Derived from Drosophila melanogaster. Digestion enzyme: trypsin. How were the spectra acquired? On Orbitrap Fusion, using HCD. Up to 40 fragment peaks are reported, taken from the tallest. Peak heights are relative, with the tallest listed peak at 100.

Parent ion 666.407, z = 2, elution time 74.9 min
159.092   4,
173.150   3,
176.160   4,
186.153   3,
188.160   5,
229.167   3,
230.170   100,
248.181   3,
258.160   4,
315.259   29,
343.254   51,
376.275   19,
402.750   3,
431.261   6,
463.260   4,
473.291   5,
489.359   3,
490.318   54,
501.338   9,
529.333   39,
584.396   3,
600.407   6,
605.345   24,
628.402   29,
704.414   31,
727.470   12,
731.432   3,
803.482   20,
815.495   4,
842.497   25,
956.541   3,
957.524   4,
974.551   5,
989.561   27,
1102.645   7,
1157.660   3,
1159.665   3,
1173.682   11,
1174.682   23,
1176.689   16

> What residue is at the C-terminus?
K = lysine.

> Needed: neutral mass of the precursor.
(m/z − 1.00728) × 2 = 1330.799 Da.

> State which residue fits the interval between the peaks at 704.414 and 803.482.
The peaks are 99.068 apart, matching valine (V) with residue mass 99.068.

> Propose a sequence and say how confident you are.
[TMT6plex]-LWVVDNK[TMT6plex]
Reliability: 99%

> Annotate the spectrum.
y1 = 376.28; y2 = 490.32; y3 = 605.35; y4 = 704.41; y5 = 803.48; y6 = 989.56; b1 = 343.25; b2 = 529.33; b3 = 628.40; b4 = 727.47; b5 = 842.50; b6 = 956.54; y2-NH3 = 473.29; a1 = 315.26; a2 = 501.34; a3 = 600.41; W immonium = 159.09; cleaved tag = 230.17

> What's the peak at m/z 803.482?
m/z 803.482 corresponds to y5, i.e. the last 5 residues (VVDNK), charge 1+.

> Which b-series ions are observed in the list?
b1, b2, b3, b4, b5 and b6.